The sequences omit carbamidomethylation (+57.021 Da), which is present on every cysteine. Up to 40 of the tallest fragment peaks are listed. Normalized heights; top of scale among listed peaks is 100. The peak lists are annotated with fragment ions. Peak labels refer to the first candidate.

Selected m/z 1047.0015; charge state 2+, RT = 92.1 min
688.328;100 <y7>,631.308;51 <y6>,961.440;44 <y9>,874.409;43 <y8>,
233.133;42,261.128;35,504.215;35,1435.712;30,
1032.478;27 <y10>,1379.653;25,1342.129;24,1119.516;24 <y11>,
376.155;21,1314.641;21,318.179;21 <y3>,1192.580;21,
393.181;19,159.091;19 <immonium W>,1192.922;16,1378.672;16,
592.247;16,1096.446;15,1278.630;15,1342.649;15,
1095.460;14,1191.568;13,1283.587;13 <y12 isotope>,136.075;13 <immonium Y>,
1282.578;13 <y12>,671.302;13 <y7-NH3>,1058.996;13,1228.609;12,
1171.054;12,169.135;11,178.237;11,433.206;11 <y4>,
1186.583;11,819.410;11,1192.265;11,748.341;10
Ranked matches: {"MPQLIDIYSASWGPTDNGK": "90%"}
Modified residues: none; Chemical formula: C93H141N23O30S; Precursor error: -2.4 ppm; Explained intensity: 44%; Backbone bonds with an ion: 9 of 18; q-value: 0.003; Protein: Neuroendocrine convertase 2 (Pcsk2, P21661); Residues whose order the peaks leave open: M1-I7, P14-T15, N17-K19

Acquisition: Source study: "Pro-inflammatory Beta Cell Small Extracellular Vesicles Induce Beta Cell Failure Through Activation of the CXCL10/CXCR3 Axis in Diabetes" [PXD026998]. The material is from Mus musculus. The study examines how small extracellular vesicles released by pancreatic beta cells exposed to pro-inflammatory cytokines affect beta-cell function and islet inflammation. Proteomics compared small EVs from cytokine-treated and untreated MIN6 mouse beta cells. Sample conditions: strain: MIN6; material: small extracellular vesicles from beta cells. Enzymatic digestion was performed using trypsin. MS/MS on Orbitrap Fusion Lumos, fragmentation by HCD.